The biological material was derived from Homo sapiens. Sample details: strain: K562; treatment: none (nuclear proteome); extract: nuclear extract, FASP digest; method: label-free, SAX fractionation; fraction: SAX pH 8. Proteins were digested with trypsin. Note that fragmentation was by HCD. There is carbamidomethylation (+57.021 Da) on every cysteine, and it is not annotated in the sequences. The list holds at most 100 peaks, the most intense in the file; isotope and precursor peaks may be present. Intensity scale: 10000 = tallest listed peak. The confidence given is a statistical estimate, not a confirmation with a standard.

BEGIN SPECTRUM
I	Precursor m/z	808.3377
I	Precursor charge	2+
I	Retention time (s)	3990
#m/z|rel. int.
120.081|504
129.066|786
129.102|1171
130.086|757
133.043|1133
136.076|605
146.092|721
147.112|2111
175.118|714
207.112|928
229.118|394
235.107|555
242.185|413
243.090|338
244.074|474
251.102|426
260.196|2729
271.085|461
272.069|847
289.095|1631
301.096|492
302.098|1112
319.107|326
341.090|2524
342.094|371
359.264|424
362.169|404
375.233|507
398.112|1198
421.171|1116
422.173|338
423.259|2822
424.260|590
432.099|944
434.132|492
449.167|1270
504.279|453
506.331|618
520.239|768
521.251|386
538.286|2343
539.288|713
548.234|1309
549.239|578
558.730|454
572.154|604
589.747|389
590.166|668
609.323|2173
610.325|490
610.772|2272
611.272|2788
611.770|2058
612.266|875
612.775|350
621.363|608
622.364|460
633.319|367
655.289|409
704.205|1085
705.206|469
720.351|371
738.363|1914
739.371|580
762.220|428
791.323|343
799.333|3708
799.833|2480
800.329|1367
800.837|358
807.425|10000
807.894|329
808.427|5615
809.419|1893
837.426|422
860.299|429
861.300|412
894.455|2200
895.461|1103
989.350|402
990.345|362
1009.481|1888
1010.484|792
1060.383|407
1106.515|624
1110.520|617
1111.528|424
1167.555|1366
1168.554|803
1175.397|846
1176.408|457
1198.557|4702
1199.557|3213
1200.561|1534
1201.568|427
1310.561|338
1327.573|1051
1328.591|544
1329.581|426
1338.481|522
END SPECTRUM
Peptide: QCCGTDGVEAN[+0.9840]YIK 99%
Modified residues: deamidation on N11 | Backbone bonds with an ion: 12 of 13 | Order taken from the database: Q1-C2
Assigned peaks:
- y1-H2O, 129.102
- y1-NH3, 130.086
- C(cam) immonium, 133.043
- Y immonium, 136.076
- y1, 147.112
- int VE, 229.118
- y2-H2O, 242.185
- y2, 260.196
- b2-H2O, 271.085
- b2-NH3, 272.069
- b2, 289.095
- int CGT-H2O, 301.096
- int CGT, 319.107
- y3, 423.259
- y3 iso1, 424.260
- b3-NH3, 432.099
- int CGTD, 434.132
- y4, 538.286
- y4 iso1, 539.288
- b5-NH3, 590.166
- y5, 609.323
- y5 iso1, 610.325
- y12-H2O^2+, 655.289
- b6-H2O, 704.205
- b6-H2O iso1, 705.206
- y6-H2O, 720.351
- y6, 738.363
- y6 iso1, 739.371
- b7-NH3, 762.220
- p-H2O^2+, 799.333
- p-H2O^2+ iso1, 799.833
- p-H2O^2+ iso2, 800.329
- p-H2O^2+ iso3, 800.837
- y7, 837.426
- b8-H2O, 860.299
- b8-H2O iso1, 861.300
- y8, 894.455
- y8 iso1, 895.461
- b9-H2O, 989.350
- b9-H2O iso1, 990.345
- y9, 1009.481
- y9 iso1, 1010.484
- b10-H2O, 1060.383
- y10, 1110.520
- y10 iso1, 1111.528
- y11, 1167.555
- y11 iso1, 1168.554
- b11-H2O, 1175.397
- b11-H2O iso1, 1176.408
- y12-NH3, 1310.561
- y12, 1327.573